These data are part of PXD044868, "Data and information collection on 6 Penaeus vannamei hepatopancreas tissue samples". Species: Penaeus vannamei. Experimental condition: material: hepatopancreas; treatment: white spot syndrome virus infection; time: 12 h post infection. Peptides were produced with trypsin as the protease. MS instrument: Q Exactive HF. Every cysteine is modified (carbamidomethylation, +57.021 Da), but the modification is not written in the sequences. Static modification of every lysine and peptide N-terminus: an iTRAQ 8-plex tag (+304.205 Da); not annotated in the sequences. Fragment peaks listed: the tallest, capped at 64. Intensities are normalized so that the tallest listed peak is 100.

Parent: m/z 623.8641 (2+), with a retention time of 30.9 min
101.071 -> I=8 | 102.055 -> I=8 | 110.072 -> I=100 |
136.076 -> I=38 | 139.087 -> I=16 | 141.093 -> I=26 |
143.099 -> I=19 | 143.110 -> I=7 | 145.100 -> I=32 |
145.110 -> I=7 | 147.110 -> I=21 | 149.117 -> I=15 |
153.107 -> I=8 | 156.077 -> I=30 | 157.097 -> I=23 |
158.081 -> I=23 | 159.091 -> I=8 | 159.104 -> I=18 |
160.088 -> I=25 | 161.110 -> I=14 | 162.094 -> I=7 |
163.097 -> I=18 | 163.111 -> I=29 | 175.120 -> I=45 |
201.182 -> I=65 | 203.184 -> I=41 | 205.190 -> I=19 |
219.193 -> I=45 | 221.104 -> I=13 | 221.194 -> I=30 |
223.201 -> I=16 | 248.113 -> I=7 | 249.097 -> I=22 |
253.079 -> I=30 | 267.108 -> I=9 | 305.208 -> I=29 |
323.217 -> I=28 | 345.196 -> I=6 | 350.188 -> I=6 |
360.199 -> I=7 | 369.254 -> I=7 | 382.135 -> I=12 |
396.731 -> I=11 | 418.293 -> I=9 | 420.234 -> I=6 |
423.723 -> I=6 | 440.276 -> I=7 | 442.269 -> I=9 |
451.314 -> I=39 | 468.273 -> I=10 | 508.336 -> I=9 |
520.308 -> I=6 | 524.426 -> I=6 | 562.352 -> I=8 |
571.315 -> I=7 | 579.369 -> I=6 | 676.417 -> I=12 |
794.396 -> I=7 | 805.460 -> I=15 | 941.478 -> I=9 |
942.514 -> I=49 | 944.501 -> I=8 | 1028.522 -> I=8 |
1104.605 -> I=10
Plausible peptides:
  HEGAFLIR (prob. 95%)
Mass error: -0.0 ppm | Bonds covered: 5 of 7 | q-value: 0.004
Assigned peaks:
y(1)	175.120
y(6)	676.417
y(7)	805.460
b(1)	442.269
b(2)	571.315
b(4)++	350.188
b(5)++	423.723
imm E	102.055
imm H	110.072